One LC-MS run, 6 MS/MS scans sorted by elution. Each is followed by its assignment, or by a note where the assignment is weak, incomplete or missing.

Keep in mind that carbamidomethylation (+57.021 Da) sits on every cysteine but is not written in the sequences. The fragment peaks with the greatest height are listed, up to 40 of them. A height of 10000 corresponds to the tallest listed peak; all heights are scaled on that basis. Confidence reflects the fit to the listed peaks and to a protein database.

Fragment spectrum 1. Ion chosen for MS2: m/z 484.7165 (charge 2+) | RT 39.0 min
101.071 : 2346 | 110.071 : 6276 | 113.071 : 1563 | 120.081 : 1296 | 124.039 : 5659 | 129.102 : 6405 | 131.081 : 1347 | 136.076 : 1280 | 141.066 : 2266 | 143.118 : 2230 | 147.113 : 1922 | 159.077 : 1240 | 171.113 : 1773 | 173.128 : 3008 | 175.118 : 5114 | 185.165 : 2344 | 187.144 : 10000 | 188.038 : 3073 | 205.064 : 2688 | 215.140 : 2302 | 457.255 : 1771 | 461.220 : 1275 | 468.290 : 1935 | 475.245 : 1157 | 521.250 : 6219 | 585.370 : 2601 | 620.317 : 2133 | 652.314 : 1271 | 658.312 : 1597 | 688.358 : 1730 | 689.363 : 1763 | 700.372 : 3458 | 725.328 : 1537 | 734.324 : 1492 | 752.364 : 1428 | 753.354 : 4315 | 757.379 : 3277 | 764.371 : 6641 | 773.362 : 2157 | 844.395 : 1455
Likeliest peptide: GM[Oxidation]GSVGAM[Oxidation]AR
Conf.: 90%
Error: -3.2 ppm
Explained intensity: 27%
Measured neutral mass: 967.418 Da
Annotation:
141.066: b2-CH4SO
175.118: y1
205.064: b2
457.255: y5-CH4SO
521.250: y5
620.317: y6
700.372: y8-CH4SO
764.371: y8

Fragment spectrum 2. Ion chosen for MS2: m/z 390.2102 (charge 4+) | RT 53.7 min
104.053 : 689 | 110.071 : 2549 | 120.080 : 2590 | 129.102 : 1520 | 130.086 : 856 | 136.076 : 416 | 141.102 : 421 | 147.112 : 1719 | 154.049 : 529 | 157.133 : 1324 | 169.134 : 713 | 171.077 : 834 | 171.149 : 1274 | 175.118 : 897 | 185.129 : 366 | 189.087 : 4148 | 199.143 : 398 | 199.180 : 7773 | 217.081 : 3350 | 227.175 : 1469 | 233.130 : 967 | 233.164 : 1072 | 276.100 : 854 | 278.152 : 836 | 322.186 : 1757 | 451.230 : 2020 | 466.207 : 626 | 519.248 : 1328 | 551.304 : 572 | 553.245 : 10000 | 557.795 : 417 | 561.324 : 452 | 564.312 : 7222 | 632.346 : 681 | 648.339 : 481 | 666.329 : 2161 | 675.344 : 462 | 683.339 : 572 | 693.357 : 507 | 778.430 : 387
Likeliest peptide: M[Oxidation]LAIPAHGAPHDLAK
Conf.: 50%
Alternatives: something unlisted (50%)
Measured neutral mass: 1556.812 Da
Annotation:
104.053: M immonium
110.071: H immonium
129.102: y1-H2O
130.086: y1-NH3
147.112: y1
233.130: a2

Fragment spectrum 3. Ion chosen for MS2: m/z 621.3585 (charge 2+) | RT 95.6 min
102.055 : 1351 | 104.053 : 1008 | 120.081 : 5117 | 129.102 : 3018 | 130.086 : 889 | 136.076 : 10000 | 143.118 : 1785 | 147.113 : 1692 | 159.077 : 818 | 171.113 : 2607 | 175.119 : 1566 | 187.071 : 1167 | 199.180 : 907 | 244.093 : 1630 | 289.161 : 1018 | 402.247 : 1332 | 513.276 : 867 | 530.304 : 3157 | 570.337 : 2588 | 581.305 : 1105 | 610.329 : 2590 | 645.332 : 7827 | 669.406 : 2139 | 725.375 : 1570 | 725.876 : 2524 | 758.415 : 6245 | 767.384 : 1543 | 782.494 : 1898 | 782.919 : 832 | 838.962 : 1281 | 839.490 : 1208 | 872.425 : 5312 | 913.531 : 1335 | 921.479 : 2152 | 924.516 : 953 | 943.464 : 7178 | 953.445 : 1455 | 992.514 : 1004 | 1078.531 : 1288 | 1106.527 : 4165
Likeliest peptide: GISAMIVPLNAR
Conf.: 99%
Error: +5.0 ppm
Explained intensity: 15%
Measured neutral mass: 1240.702 Da
Annotation:
104.053: M immonium
143.118: a2
171.113: b2
175.119: y1
570.337: y5
669.406: y6
782.494: y7
913.531: y8
Another precursor seems to contribute: RPIQDFDAYLDQLNR [z=3] - y2 289.161, y3 402.247, y4 530.304, b5 610.329, y5 645.332, y6 758.415, b7 872.425, y7 921.479, b8 943.464, y8 992.514, b9 1106.527

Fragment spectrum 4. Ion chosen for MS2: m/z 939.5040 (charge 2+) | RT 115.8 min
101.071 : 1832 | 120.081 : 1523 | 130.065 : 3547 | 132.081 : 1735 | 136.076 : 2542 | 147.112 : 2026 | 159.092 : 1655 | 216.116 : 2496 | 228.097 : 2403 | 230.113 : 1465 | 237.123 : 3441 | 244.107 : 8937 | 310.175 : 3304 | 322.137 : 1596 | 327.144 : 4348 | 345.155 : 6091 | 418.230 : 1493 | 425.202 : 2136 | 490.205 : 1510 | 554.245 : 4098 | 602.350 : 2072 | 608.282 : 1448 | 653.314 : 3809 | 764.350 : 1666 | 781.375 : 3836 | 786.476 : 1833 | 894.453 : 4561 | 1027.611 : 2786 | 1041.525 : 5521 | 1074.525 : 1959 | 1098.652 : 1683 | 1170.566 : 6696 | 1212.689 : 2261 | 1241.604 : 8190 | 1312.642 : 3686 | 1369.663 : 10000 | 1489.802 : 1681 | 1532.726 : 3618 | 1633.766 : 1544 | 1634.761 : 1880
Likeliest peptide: IFQNYNAGAIAIAIGDVK
Conf.: 90%
Error: -6.0 ppm
Explained intensity: 17%
Measured neutral mass: 1876.993 Da
Annotation:
101.071: Q immonium
120.081: F immonium
136.076: Y immonium
147.112: y1
418.230: y4
602.350: y6
786.476: y8
1027.611: y11
1098.652: y12
1212.689: y13
1489.802: y15
Another precursor seems to contribute: GWTYGAAEFLQVEDYK [z=2] - b2 244.107, y2 310.175, b3 345.155, y3 425.202, y4 554.245, y5 653.314, y6 781.375, y7 894.453, y8 1041.525, y9 1170.566, y10 1241.604, y11 1312.642, y12 1369.663, y13 1532.726, y14 1633.766

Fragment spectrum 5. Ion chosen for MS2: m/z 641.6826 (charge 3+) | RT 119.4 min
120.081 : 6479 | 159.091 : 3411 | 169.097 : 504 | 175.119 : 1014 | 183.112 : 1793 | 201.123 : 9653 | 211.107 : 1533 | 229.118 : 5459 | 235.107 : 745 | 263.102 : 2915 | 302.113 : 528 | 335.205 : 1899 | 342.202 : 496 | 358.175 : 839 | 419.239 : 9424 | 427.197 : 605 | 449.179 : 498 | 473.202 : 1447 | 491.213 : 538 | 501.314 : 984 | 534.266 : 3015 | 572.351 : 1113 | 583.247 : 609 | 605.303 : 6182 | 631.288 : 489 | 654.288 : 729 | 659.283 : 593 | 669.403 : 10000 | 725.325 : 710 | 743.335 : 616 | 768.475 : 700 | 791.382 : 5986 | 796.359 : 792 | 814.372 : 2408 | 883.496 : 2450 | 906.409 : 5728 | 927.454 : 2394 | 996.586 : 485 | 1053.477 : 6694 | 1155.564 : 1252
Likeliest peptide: EPYGPGAAALIDVPAALAAR
Conf.: 90%
Error: -0.1 ppm
Explained intensity: 28%
Measured neutral mass: 1922.026 Da
Annotation:
175.119: y1
335.205: y7++
342.202: int. LID
501.314: y5
572.351: y6
583.247: b6-H2O
654.288: b7-H2O
669.403: y7
725.325: b8-H2O
743.335: b8
768.475: y8
796.359: b9-H2O
814.372: b9
883.496: y9
927.454: b10
996.586: y10
1155.564: b12
Another precursor seems to contribute: EVFDWADPFR [z=2] - b2 229.118, y3 419.239, b4 491.213, y4 534.266, y5 605.303, y6 791.382, y7 906.409, y8 1053.477

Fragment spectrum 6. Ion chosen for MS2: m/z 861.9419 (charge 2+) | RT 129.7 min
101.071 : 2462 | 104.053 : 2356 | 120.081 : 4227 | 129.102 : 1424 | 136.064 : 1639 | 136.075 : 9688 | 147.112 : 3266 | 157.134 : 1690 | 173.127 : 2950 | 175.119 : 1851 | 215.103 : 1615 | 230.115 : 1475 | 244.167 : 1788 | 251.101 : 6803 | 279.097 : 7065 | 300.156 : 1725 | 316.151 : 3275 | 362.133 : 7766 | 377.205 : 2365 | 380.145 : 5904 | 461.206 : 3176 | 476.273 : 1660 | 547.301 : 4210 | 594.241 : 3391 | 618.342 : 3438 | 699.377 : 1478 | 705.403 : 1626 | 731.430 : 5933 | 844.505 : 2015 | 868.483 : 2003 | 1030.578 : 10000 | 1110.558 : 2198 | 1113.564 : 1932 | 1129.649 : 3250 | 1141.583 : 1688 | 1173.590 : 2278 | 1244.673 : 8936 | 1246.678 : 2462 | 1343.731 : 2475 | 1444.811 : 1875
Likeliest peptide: DYTVDVDAILAAVTEK
Conf.: 99%
Error: -1.8 ppm
Explained intensity: 74%
Measured neutral mass: 1721.869 Da
Annotation:
129.102: y1-H2O
136.075: Y immonium
147.112: y1
215.103: int. VD
251.101: a2
279.097: b2
300.156: int. DAI
316.151: int. TVD
362.133: b3-H2O
377.205: y3
380.145: b3
461.206: b4-H2O
476.273: y4
547.301: y5
594.241: b5
618.342: y6
731.430: y7
844.505: y8
1030.578: y10
1129.649: y11
1244.673: y12
1343.731: y13
1444.811: y14

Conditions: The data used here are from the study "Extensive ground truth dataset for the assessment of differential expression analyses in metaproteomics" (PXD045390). Proteins were subjected to digestion with trypsin. The spectra come from Orbitrap Exploris 480, and fragmentation was by HCD.